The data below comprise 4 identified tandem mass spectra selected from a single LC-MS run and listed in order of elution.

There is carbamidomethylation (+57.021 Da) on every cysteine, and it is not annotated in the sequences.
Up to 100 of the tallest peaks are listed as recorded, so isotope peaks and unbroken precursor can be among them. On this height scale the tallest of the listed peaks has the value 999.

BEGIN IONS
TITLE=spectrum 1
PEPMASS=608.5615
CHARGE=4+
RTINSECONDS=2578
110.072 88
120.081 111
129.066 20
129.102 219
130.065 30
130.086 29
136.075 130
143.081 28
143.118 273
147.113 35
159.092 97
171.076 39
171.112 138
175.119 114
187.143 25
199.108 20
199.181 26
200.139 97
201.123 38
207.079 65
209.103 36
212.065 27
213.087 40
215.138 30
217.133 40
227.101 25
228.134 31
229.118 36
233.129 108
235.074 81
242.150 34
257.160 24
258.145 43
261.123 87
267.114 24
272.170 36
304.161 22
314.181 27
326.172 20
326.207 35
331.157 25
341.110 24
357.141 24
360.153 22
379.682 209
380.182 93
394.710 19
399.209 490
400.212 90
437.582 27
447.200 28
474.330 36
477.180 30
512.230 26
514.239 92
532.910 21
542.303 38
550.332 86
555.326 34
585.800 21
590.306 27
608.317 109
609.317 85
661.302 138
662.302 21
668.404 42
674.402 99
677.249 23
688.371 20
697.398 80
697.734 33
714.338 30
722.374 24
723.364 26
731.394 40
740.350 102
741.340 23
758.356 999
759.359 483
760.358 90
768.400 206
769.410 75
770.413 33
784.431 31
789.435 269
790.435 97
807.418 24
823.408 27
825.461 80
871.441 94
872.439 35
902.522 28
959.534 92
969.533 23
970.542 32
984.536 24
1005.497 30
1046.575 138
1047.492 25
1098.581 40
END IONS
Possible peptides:
* [+43.0058]-EENVKKNRYKDILPFDHSR: 90%
Annotated peaks:
mz,ion
110.072,imm(H)
120.081,imm(F)
136.075,imm(Y)
175.119,y1
331.157,y5(2+)
360.153,int PFD
379.682,y6(2+)
380.182,y6(2+) M+1
399.209,y3
400.212,y3 M+1
514.239,y4
661.302,y5
662.302,y5 M+1
740.350,y6-H2O
741.340,y6-NH3
758.356,y6
759.359,y6 M+1
760.358,y6 M+2
871.441,y7
872.439,y7 M+1
984.536,y8

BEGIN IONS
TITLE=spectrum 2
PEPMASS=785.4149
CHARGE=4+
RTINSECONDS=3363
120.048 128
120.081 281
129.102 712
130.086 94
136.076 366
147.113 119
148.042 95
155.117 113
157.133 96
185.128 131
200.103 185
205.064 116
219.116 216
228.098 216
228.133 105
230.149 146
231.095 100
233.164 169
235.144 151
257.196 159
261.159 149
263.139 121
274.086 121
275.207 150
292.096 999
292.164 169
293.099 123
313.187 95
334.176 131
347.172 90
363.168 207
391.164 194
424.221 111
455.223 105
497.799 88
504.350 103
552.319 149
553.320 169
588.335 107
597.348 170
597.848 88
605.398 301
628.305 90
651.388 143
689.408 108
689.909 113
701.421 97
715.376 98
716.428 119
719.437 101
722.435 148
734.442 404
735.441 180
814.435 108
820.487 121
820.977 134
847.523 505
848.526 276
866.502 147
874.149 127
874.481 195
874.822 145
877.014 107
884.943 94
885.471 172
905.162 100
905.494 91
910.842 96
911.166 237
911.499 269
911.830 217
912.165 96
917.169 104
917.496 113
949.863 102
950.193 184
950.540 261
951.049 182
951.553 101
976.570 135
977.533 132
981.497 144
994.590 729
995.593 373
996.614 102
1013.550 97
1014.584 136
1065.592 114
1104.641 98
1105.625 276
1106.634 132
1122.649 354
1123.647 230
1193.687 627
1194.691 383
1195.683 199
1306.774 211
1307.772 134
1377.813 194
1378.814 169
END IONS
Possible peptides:
* SGM[+15.9949]VQTEAQYKFIYVAIAQFIETTKKK: 99%
Annotated peaks:
mz,ion
120.081,imm(F)
129.102,y1-H2O
130.086,y1-NH3
136.076,imm(Y)
147.113,y1
157.133,int AI-CO
185.128,int AI
200.103,int AQ
205.064,int GM[+15.9949]
228.098,b3-CH4SO
228.133,int VQ
230.149,int TK
233.164,int FI-CO
235.144,int YV-CO
257.196,y2-H2O
261.159,int FI
263.139,int YV
274.086,b3-H2O
275.207,y2
292.096,b3
292.164,int YK
293.099,b3 M+1
313.187,int IAQ
334.176,int YVA
347.172,int AQF
363.168,a4
391.164,b4
424.221,int FIY
455.223,b5-CH4SO
497.799,y8(2+)
504.350,y4
552.319,int YKFI
553.320,y9-NH3(2+)
597.348,y10(2+)
597.848,y10(2+) M+1
605.398,y5
689.408,y12(2+)
689.909,y12(2+) M+1
716.428,y6-H2O
734.442,y6
735.441,y6 M+1
847.523,y7
848.526,y7 M+1
874.149,y22(3+)
874.481,y22(3+) M+1
874.822,y22(3+) M+2
877.014,y15(2+)
949.863,y24(3+)
950.193,y24(3+) M+1
994.590,y8
995.593,y8 M+1
1104.641,y9-H2O
1105.625,y9-NH3
1106.634,y9-NH3 M+1
1122.649,y9
1123.647,y9 M+1
1193.687,y10
1194.691,y10 M+1
1306.774,y11
1307.772,y11 M+1
1377.813,y12
1378.814,y12 M+1

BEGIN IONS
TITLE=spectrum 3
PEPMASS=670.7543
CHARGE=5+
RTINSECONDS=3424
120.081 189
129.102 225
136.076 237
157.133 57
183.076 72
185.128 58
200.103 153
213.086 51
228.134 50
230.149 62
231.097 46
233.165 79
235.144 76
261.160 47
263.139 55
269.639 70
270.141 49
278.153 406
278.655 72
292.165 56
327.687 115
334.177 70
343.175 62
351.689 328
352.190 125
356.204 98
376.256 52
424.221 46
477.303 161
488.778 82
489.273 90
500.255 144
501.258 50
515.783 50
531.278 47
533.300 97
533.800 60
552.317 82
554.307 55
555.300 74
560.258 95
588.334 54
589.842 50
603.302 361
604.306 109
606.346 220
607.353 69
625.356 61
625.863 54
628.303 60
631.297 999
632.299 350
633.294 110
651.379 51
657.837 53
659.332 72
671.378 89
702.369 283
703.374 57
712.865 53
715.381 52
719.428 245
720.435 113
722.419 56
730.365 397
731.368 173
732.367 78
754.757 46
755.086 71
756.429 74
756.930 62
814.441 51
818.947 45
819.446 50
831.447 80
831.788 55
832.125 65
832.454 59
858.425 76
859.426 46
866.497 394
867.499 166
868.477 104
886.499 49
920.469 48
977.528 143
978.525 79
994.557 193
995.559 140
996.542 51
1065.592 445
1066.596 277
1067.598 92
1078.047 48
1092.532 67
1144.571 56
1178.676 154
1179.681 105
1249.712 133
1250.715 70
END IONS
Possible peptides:
* AQRSGMVQTEAQYKFIYVAIAQFIETTKK: 99%
Annotated peaks:
mz,ion
120.081,imm(F)
129.102,y1-H2O
136.076,imm(Y)
157.133,int AI-CO
183.076,b2-NH3
185.128,int AI
200.103,b2
213.086,int TE-H2O
228.134,int VQ
230.149,y4-H2O(2+)
231.097,int TE
233.165,int FI-CO
235.144,int YV-CO
261.160,int FI
263.139,int YV
292.165,int YK
334.177,int YVA
356.204,b3
376.256,y3
424.221,int FIY
477.303,y4
488.778,y8-H2O(2+)
489.273,y8-NH3(2+)
500.255,b5
501.258,b5 M+1
533.300,y9(2+)
533.800,y9(2+) M+1
552.317,int YKFI
588.334,y5-H2O
589.842,y10(2+)
603.302,a6
604.306,a6 M+1
606.346,y5
607.353,y5 M+1
625.356,y11(2+)
625.863,y11(2+) M+1
631.297,b6
632.299,b6 M+1
702.369,a7
703.374,a7 M+1
719.428,y6
720.435,y6 M+1
730.365,b7
731.368,b7 M+1
732.367,b7 M+2
754.757,y19(3+)
755.086,y19(3+) M+1
756.429,y13(2+)
756.930,y13(2+) M+1
831.447,y21(3+)
831.788,y21(3+) M+1
832.125,y21(3+) M+2
832.454,y21(3+) M+3
858.425,b8
859.426,b8 M+1
866.497,y7
867.499,y7 M+1
886.499,y15(2+)
977.528,y8-NH3
978.525,y8-NH3 M+1
994.557,y8
995.559,y8 M+1
1065.592,y9
1066.596,y9 M+1
1067.598,y9 M+2
1178.676,y10
1179.681,y10 M+1
1249.712,y11
1250.715,y11 M+1

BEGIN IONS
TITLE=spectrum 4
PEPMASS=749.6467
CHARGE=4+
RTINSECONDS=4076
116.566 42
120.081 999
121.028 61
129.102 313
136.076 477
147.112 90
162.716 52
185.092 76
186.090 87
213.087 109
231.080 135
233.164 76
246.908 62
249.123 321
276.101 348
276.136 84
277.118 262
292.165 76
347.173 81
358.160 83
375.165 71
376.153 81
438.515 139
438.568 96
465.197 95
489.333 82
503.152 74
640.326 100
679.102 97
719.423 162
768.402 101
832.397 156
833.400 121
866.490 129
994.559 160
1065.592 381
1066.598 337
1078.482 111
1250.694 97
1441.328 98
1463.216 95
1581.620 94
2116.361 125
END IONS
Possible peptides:
* SGMVQTEAQYKFIYVAIAQFIETTKK via the M+1 peak: 90%
Annotated peaks:
mz,ion
120.081,imm(F)
129.102,y1-H2O
136.076,imm(Y)
147.112,y1
276.101,b3
276.136,int QF
292.165,int YK
347.173,a4
375.165,b4
719.423,y6
866.490,y7
994.559,y8
1065.592,y9
1066.598,y9 M+1

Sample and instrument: Species of origin: Homo sapiens. Enzyme used for proteolysis: trypsin. The technique used to fragment the peptides was HCD.